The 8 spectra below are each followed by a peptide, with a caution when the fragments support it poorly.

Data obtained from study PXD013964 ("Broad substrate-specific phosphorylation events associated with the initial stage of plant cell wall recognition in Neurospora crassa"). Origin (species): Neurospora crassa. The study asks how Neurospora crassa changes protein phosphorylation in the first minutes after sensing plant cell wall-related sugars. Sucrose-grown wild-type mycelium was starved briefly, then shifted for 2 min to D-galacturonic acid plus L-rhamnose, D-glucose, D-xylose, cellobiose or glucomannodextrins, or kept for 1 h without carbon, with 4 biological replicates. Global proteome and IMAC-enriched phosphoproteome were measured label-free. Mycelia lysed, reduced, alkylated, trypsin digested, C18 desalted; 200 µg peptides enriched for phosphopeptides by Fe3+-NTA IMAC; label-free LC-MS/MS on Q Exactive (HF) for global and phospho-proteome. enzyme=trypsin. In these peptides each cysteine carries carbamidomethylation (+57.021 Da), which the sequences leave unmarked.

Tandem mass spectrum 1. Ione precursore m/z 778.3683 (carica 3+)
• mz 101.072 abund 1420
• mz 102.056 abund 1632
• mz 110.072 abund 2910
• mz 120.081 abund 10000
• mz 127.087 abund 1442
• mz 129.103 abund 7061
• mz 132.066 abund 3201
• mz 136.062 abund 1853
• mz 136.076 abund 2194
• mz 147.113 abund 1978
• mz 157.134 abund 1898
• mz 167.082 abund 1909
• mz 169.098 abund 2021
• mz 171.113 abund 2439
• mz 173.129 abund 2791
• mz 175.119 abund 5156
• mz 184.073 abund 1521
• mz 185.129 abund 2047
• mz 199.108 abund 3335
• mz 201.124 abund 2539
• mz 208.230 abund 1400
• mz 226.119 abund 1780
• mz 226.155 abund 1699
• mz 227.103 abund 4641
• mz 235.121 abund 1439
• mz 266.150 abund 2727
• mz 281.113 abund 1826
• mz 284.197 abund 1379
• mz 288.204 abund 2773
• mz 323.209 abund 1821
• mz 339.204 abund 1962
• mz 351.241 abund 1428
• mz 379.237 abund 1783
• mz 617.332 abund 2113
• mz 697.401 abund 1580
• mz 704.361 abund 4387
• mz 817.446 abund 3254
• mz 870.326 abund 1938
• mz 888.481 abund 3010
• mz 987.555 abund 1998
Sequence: AAS[Phospho]PEPS[Phospho]PAPPAIVALSAEEIR (fairly high)
Mass error: +3.3 ppm
Bonds covered: 7 of 21
Peak identities:
• mz 101.072 abund 1420 (?)
• mz 102.056 abund 1632 (imm(E))
• mz 110.072 abund 2910 (?)
• mz 120.081 abund 10000 (?)
• mz 127.087 abund 1442 (?)
• mz 129.103 abund 7061 (?)
• mz 132.066 abund 3201 (?)
• mz 136.062 abund 1853 (?)
• mz 136.076 abund 2194 (?)
• mz 147.113 abund 1978 (?)
• mz 157.134 abund 1898 (?)
• mz 167.082 abund 1909 (?)
• mz 169.098 abund 2021 (?)
• mz 171.113 abund 2439 (?)
• mz 173.129 abund 2791 (?)
• mz 175.119 abund 5156 (y1)
• mz 184.073 abund 1521 (?)
• mz 185.129 abund 2047 (?)
• mz 199.108 abund 3335 (?)
• mz 201.124 abund 2539 (?)
• mz 208.230 abund 1400 (?)
• mz 226.119 abund 1780 (?)
• mz 226.155 abund 1699 (?)
• mz 227.103 abund 4641 (?)
• mz 235.121 abund 1439 (?)
• mz 266.150 abund 2727 (int PAP)
• mz 281.113 abund 1826 (?)
• mz 284.197 abund 1379 (int AIV)
• mz 288.204 abund 2773 (y2)
• mz 323.209 abund 1821 (?)
• mz 339.204 abund 1962 (?)
• mz 351.241 abund 1428 (?)
• mz 379.237 abund 1783 (int PPAI)
• mz 617.332 abund 2113 (y5)
• mz 697.401 abund 1580 (?)
• mz 704.361 abund 4387 (y6)
• mz 817.446 abund 3254 (y7)
• mz 870.326 abund 1938 (?)
• mz 888.481 abund 3010 (y8)
• mz 987.555 abund 1998 (y9)

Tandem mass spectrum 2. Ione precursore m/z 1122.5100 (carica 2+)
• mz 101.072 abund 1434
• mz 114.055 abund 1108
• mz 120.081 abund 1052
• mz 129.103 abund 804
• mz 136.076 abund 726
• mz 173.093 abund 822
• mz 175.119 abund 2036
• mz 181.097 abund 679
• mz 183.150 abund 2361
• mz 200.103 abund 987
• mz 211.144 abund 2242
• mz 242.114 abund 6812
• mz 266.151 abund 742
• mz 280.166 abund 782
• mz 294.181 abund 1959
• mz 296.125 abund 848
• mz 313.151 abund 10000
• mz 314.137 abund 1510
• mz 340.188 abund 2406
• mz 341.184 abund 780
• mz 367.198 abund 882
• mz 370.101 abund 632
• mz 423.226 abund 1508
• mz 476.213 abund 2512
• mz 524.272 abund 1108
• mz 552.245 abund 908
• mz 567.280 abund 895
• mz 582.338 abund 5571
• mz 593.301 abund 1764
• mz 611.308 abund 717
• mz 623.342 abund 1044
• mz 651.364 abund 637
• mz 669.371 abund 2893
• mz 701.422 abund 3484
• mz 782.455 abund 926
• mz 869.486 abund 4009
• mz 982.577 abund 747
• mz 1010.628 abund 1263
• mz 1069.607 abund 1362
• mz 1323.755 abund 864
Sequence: [Acetyl]-AQAYDDEELSISLSPS[Phospho]QIR (fairly high) or [Acetyl]-AQAYDDEELSISLS[Phospho]PSQIR (very low)
These differ only in where the modification sits.
Mass error: +2.7 ppm
Bonds covered: 5 of 18
Peak identities (top candidate):
• mz 101.072 abund 1434 (imm(Q))
• mz 114.055 abund 1108 (b1)
• mz 120.081 abund 1052 (?)
• mz 129.103 abund 804 (?)
• mz 136.076 abund 726 (imm(Y))
• mz 173.093 abund 822 (?)
• mz 175.119 abund 2036 (y1)
• mz 181.097 abund 679 (?)
• mz 183.150 abund 2361 (?)
• mz 200.103 abund 987 (int QA)
• mz 211.144 abund 2242 (?)
• mz 242.114 abund 6812 (b2)
• mz 266.151 abund 742 (?)
• mz 280.166 abund 782 (?)
• mz 294.181 abund 1959 (?)
• mz 296.125 abund 848 (b3-NH3)
• mz 313.151 abund 10000 (b3)
• mz 314.137 abund 1510 (?)
• mz 340.188 abund 2406 (?)
• mz 341.184 abund 780 (?)
• mz 367.198 abund 882 (?)
• mz 370.101 abund 632 (?)
• mz 423.226 abund 1508 (?)
• mz 476.213 abund 2512 (b4)
• mz 524.272 abund 1108 (?)
• mz 552.245 abund 908 (?)
• mz 567.280 abund 895 (?)
• mz 582.338 abund 5571 (y5-H3PO4)
• mz 593.301 abund 1764 (?)
• mz 611.308 abund 717 (?)
• mz 623.342 abund 1044 (?)
• mz 651.364 abund 637 (?)
• mz 669.371 abund 2893 (y6-H3PO4)
• mz 701.422 abund 3484 (?)
• mz 782.455 abund 926 (y7-H3PO4)
• mz 869.486 abund 4009 (y8-H3PO4)
• mz 982.577 abund 747 (y9-H3PO4)
• mz 1010.628 abund 1263 (?)
• mz 1069.607 abund 1362 (y10-H3PO4)
• mz 1323.755 abund 864 (?)

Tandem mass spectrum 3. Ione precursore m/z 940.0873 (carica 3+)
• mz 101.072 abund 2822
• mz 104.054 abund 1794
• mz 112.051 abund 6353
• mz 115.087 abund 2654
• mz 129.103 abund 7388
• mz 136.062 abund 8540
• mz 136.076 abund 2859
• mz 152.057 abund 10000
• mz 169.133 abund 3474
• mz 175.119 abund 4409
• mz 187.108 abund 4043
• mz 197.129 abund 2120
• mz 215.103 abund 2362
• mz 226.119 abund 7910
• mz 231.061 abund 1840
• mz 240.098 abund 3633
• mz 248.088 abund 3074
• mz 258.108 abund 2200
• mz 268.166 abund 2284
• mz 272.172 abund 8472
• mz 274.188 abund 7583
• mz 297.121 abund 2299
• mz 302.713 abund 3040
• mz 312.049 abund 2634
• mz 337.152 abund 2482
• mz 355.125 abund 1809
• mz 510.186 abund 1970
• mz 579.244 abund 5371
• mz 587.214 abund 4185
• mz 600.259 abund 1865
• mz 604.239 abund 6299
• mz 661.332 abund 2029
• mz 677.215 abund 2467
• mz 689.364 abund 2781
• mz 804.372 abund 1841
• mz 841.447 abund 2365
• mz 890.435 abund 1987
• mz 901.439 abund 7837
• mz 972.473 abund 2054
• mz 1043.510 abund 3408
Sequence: S[Phospho]KPSQPDAQQSTDEPVAAPDATGADVR (low) or SKPS[Phospho]QPDAQQSTDEPVAAPDATGADVR (very low)
These differ only in where the modification sits.
Peak identities (top candidate):
• mz 101.072 abund 2822 (imm(Q))
• mz 104.054 abund 1794 (?)
• mz 112.051 abund 6353 (?)
• mz 115.087 abund 2654 (?)
• mz 129.103 abund 7388 (?)
• mz 136.062 abund 8540 (?)
• mz 136.076 abund 2859 (?)
• mz 152.057 abund 10000 (?)
• mz 169.133 abund 3474 (?)
• mz 175.119 abund 4409 (y1)
• mz 187.108 abund 4043 (?)
• mz 197.129 abund 2120 (?)
• mz 215.103 abund 2362 (?)
• mz 226.119 abund 7910 (?)
• mz 231.061 abund 1840 (?)
• mz 240.098 abund 3633 (?)
• mz 248.088 abund 3074 (?)
• mz 258.108 abund 2200 (?)
• mz 268.166 abund 2284 (?)
• mz 272.172 abund 8472 (?)
• mz 274.188 abund 7583 (y2)
• mz 297.121 abund 2299 (?)
• mz 302.713 abund 3040 (?)
• mz 312.049 abund 2634 (?)
• mz 337.152 abund 2482 (?)
• mz 355.125 abund 1809 (?)
• mz 510.186 abund 1970 (?)
• mz 579.244 abund 5371 (?)
• mz 587.214 abund 4185 (?)
• mz 600.259 abund 1865 (?)
• mz 604.239 abund 6299 (?)
• mz 661.332 abund 2029 (?)
• mz 677.215 abund 2467 (?)
• mz 689.364 abund 2781 (y7)
• mz 804.372 abund 1841 (?)
• mz 841.447 abund 2365 (?)
• mz 890.435 abund 1987 (?)
• mz 901.439 abund 7837 (y9)
• mz 972.473 abund 2054 (y10)
• mz 1043.510 abund 3408 (y11)

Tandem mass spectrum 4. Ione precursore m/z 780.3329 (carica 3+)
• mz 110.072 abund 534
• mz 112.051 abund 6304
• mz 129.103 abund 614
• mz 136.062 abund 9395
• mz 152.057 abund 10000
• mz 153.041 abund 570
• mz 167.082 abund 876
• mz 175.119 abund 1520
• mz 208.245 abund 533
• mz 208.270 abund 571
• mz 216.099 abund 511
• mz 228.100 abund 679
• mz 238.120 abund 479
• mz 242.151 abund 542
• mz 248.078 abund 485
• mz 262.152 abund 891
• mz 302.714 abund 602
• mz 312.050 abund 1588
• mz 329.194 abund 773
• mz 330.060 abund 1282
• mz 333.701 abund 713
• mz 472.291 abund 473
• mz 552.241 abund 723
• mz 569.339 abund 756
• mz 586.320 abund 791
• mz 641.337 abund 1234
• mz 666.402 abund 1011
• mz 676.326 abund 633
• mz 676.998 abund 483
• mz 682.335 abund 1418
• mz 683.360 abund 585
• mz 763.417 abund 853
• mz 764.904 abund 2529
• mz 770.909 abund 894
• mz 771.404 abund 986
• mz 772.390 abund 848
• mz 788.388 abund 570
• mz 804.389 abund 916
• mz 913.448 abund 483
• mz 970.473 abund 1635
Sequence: SSASS[Phospho]PAPPM[Oxidation]GM[Oxidation]GVGGGSAPNTPGR (very low) or S[Phospho]SASSPAPPM[Oxidation]GM[Oxidation]GVGGGSAPNTPGR (very low) or SSAS[Phospho]SPAPPM[Oxidation]GM[Oxidation]GVGGGSAPNTPGR (very low) or SS[Phospho]ASSPAPPM[Oxidation]GM[Oxidation]GVGGGSAPNTPGR (very low)
These differ only in where the modification sits.
Peak identities (top candidate):
• mz 110.072 abund 534 (?)
• mz 112.051 abund 6304 (?)
• mz 129.103 abund 614 (?)
• mz 136.062 abund 9395 (?)
• mz 152.057 abund 10000 (?)
• mz 153.041 abund 570 (?)
• mz 167.082 abund 876 (?)
• mz 175.119 abund 1520 (y1)
• mz 208.245 abund 533 (?)
• mz 208.270 abund 571 (?)
• mz 216.099 abund 511 (?)
• mz 228.100 abund 679 (b3-H2O)
• mz 238.120 abund 479 (?)
• mz 242.151 abund 542 (?)
• mz 248.078 abund 485 (?)
• mz 262.152 abund 891 (?)
• mz 302.714 abund 602 (?)
• mz 312.050 abund 1588 (?)
• mz 329.194 abund 773 (y3)
• mz 330.060 abund 1282 (?)
• mz 333.701 abund 713 (?)
• mz 472.291 abund 473 (?)
• mz 552.241 abund 723 (?)
• mz 569.339 abund 756 (?)
• mz 586.320 abund 791 (?)
• mz 641.337 abund 1234 (y6)
• mz 666.402 abund 1011 (?)
• mz 676.326 abund 633 (?)
• mz 676.998 abund 483 (?)
• mz 682.335 abund 1418 (?)
• mz 683.360 abund 585 (?)
• mz 763.417 abund 853 (?)
• mz 764.904 abund 2529 (?)
• mz 770.909 abund 894 (?)
• mz 771.404 abund 986 (?)
• mz 772.390 abund 848 (?)
• mz 788.388 abund 570 (?)
• mz 804.389 abund 916 (?)
• mz 913.448 abund 483 (y10)
• mz 970.473 abund 1635 (y11)

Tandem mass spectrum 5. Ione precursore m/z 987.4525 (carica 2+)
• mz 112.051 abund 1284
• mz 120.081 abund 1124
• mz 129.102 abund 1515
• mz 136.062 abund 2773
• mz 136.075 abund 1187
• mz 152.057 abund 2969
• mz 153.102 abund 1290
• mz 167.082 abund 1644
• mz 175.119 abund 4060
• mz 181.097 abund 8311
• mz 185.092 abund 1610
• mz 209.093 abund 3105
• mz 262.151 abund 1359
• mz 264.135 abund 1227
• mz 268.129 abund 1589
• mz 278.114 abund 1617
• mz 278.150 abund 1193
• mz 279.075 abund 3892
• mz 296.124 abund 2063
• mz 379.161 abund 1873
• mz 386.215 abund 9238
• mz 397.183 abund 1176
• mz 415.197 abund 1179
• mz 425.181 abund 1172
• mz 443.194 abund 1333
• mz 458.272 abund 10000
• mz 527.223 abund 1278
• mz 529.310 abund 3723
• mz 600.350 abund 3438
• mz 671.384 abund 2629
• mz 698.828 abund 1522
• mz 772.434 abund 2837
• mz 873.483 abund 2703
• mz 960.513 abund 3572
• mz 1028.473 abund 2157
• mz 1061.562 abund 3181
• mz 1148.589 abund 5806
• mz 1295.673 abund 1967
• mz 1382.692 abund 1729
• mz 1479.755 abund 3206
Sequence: DT[Phospho]PTPSFSTSTTAAAPVSR (low) or DTPT[Phospho]PSFSTSTTAAAPVSR (low)
These differ only in where the modification sits.
Peak identities (top candidate):
• mz 112.051 abund 1284 (?)
• mz 120.081 abund 1124 (imm(F))
• mz 129.102 abund 1515 (?)
• mz 136.062 abund 2773 (?)
• mz 136.075 abund 1187 (?)
• mz 152.057 abund 2969 (?)
• mz 153.102 abund 1290 (?)
• mz 167.082 abund 1644 (int PS-H2O)
• mz 175.119 abund 4060 (y1)
• mz 181.097 abund 8311 (?)
• mz 185.092 abund 1610 (int PS)
• mz 209.093 abund 3105 (?)
• mz 262.151 abund 1359 (y2)
• mz 264.135 abund 1227 (?)
• mz 268.129 abund 1589 (?)
• mz 278.114 abund 1617 (?)
• mz 278.150 abund 1193 (?)
• mz 279.075 abund 3892 (int T[Phospho]P)
• mz 296.124 abund 2063 (b3-H3PO4)
• mz 379.161 abund 1873 (?)
• mz 386.215 abund 9238 (?)
• mz 397.183 abund 1176 (?)
• mz 415.197 abund 1179 (?)
• mz 425.181 abund 1172 (?)
• mz 443.194 abund 1333 (?)
• mz 458.272 abund 10000 (y4)
• mz 527.223 abund 1278 (?)
• mz 529.310 abund 3723 (y5)
• mz 600.350 abund 3438 (y6)
• mz 671.384 abund 2629 (y7)
• mz 698.828 abund 1522 (?)
• mz 772.434 abund 2837 (y8)
• mz 873.483 abund 2703 (y9)
• mz 960.513 abund 3572 (y10)
• mz 1028.473 abund 2157 (?)
• mz 1061.562 abund 3181 (y11)
• mz 1148.589 abund 5806 (y12)
• mz 1295.673 abund 1967 (y13)
• mz 1382.692 abund 1729 (y14)
• mz 1479.755 abund 3206 (y15)

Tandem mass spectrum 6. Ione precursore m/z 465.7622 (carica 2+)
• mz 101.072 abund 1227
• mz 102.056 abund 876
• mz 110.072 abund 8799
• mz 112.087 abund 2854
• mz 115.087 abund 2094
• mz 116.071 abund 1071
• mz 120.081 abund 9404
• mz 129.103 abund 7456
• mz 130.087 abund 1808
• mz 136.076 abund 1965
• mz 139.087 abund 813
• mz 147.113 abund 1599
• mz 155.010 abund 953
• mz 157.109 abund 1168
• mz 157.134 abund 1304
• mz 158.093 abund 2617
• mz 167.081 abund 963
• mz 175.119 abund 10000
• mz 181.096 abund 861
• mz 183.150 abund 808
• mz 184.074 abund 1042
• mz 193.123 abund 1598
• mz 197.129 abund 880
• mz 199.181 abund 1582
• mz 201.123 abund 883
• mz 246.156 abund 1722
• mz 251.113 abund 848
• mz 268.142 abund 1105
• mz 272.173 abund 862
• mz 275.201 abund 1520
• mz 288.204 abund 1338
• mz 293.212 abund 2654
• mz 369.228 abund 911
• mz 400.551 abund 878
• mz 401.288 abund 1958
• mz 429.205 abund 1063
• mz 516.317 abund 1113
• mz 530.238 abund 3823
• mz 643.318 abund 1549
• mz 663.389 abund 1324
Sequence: [Gln->pyro-Glu]-QRFDIIR (high)
Mass error: +1.7 ppm
Bonds covered: 5 of 6
Peak identities:
• mz 101.072 abund 1227 (imm(Q))
• mz 102.056 abund 876 (?)
• mz 110.072 abund 8799 (?)
• mz 112.087 abund 2854 (imm(R-NH3))
• mz 115.087 abund 2094 (?)
• mz 116.071 abund 1071 (?)
• mz 120.081 abund 9404 (imm(F))
• mz 129.103 abund 7456 (?)
• mz 130.087 abund 1808 (?)
• mz 136.076 abund 1965 (?)
• mz 139.087 abund 813 (?)
• mz 147.113 abund 1599 (?)
• mz 155.010 abund 953 (?)
• mz 157.109 abund 1168 (y1-H2O)
• mz 157.134 abund 1304 (?)
• mz 158.093 abund 2617 (y1-NH3)
• mz 167.081 abund 963 (?)
• mz 175.119 abund 10000 (y1)
• mz 181.096 abund 861 (?)
• mz 183.150 abund 808 (?)
• mz 184.074 abund 1042 (?)
• mz 193.123 abund 1598 (?)
• mz 197.129 abund 880 (?)
• mz 199.181 abund 1582 (?)
• mz 201.123 abund 883 (?)
• mz 246.156 abund 1722 (?)
• mz 251.113 abund 848 (b2-NH3)
• mz 268.142 abund 1105 (b2)
• mz 272.173 abund 862 (?)
• mz 275.201 abund 1520 (?)
• mz 288.204 abund 1338 (y2)
• mz 293.212 abund 2654 (?)
• mz 369.228 abund 911 (?)
• mz 400.551 abund 878 (?)
• mz 401.288 abund 1958 (y3)
• mz 429.205 abund 1063 (?)
• mz 516.317 abund 1113 (y4)
• mz 530.238 abund 3823 (b4)
• mz 643.318 abund 1549 (b5)
• mz 663.389 abund 1324 (y5)

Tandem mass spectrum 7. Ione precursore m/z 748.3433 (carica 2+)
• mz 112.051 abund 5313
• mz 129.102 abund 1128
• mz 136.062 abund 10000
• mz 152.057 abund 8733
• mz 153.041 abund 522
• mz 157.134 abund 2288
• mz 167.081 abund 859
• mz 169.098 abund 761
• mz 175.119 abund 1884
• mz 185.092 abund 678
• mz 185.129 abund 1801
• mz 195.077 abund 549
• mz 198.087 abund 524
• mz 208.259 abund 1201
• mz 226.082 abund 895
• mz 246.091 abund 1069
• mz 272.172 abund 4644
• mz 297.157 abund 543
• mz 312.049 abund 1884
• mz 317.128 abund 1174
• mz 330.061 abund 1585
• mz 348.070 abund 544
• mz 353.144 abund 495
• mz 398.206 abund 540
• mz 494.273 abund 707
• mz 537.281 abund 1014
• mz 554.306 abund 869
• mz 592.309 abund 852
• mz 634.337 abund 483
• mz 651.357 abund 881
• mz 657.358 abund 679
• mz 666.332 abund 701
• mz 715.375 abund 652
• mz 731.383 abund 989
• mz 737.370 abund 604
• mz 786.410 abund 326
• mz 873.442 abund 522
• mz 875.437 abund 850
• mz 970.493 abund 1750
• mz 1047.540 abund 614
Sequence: ALENPSASTTAT[Phospho]PR (low) or ALENPSAS[Phospho]TTATPR (very low) or ALENPSAST[Phospho]TATPR (very low) or ALENPSASTT[Phospho]ATPR (very low)
These differ only in where the modification sits.
Peak identities (top candidate):
• mz 112.051 abund 5313 (?)
• mz 129.102 abund 1128 (?)
• mz 136.062 abund 10000 (?)
• mz 152.057 abund 8733 (?)
• mz 153.041 abund 522 (?)
• mz 157.134 abund 2288 (a2)
• mz 167.081 abund 859 (?)
• mz 169.098 abund 761 (?)
• mz 175.119 abund 1884 (y1)
• mz 185.092 abund 678 (?)
• mz 185.129 abund 1801 (b2)
• mz 195.077 abund 549 (?)
• mz 198.087 abund 524 (?)
• mz 208.259 abund 1201 (?)
• mz 226.082 abund 895 (?)
• mz 246.091 abund 1069 (?)
• mz 272.172 abund 4644 (y2)
• mz 297.157 abund 543 (?)
• mz 312.049 abund 1884 (?)
• mz 317.128 abund 1174 (?)
• mz 330.061 abund 1585 (?)
• mz 348.070 abund 544 (?)
• mz 353.144 abund 495 (?)
• mz 398.206 abund 540 (?)
• mz 494.273 abund 707 (?)
• mz 537.281 abund 1014 (?)
• mz 554.306 abund 869 (?)
• mz 592.309 abund 852 (?)
• mz 634.337 abund 483 (?)
• mz 651.357 abund 881 (?)
• mz 657.358 abund 679 (?)
• mz 666.332 abund 701 (?)
• mz 715.375 abund 652 (y7-H3PO4)
• mz 731.383 abund 989 (?)
• mz 737.370 abund 604 (?)
• mz 786.410 abund 326 (y8-H3PO4)
• mz 873.442 abund 522 (y9-H3PO4)
• mz 875.437 abund 850 (?)
• mz 970.493 abund 1750 (y10-H3PO4)
• mz 1047.540 abund 614 (?)

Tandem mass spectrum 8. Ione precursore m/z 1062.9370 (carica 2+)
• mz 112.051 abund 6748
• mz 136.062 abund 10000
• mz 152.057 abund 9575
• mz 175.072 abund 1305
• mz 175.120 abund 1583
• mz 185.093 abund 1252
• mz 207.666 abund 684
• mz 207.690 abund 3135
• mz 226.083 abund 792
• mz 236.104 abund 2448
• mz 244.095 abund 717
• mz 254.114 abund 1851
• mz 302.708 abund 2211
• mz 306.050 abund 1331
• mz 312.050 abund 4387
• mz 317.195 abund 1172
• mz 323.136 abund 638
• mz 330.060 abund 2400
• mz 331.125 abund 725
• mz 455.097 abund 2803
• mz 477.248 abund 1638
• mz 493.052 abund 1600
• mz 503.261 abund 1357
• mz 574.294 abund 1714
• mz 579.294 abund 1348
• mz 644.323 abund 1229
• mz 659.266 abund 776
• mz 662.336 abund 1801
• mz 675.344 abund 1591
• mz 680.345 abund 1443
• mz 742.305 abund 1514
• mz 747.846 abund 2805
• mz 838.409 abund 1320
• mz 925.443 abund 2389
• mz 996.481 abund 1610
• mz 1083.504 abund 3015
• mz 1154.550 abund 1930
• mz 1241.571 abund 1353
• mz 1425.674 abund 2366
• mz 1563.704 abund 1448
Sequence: SSSSPSS[Phospho]PSSASASYTAGEAAR (fairly high) or SSSS[Phospho]PSSPSSASASYTAGEAAR (very low)
These differ only in where the modification sits.
Mass error: -2.4 ppm
Bonds covered: 13 of 21
Peak identities (top candidate):
• mz 112.051 abund 6748 (?)
• mz 136.062 abund 10000 (?)
• mz 152.057 abund 9575 (?)
• mz 175.072 abund 1305 (b2)
• mz 175.120 abund 1583 (y1)
• mz 185.093 abund 1252 (?)
• mz 207.666 abund 684 (?)
• mz 207.690 abund 3135 (?)
• mz 226.083 abund 792 (?)
• mz 236.104 abund 2448 (?)
• mz 244.095 abund 717 (b3-H2O)
• mz 254.114 abund 1851 (?)
• mz 302.708 abund 2211 (?)
• mz 306.050 abund 1331 (?)
• mz 312.050 abund 4387 (?)
• mz 317.195 abund 1172 (y3)
• mz 323.136 abund 638 (?)
• mz 330.060 abund 2400 (?)
• mz 331.125 abund 725 (b4-H2O)
• mz 455.097 abund 2803 (?)
• mz 477.248 abund 1638 (?)
• mz 493.052 abund 1600 (?)
• mz 503.261 abund 1357 (y5)
• mz 574.294 abund 1714 (y6)
• mz 579.294 abund 1348 (?)
• mz 644.323 abund 1229 (?)
• mz 659.266 abund 776 (?)
• mz 662.336 abund 1801 (?)
• mz 675.344 abund 1591 (y7)
• mz 680.345 abund 1443 (?)
• mz 742.305 abund 1514 (?)
• mz 747.846 abund 2805 (y16-H3PO4^2+)
• mz 838.409 abund 1320 (y8)
• mz 925.443 abund 2389 (y9)
• mz 996.481 abund 1610 (y10)
• mz 1083.504 abund 3015 (y11)
• mz 1154.550 abund 1930 (y12)
• mz 1241.571 abund 1353 (y13)
• mz 1425.674 abund 2366 (y15)
• mz 1563.704 abund 1448 (?)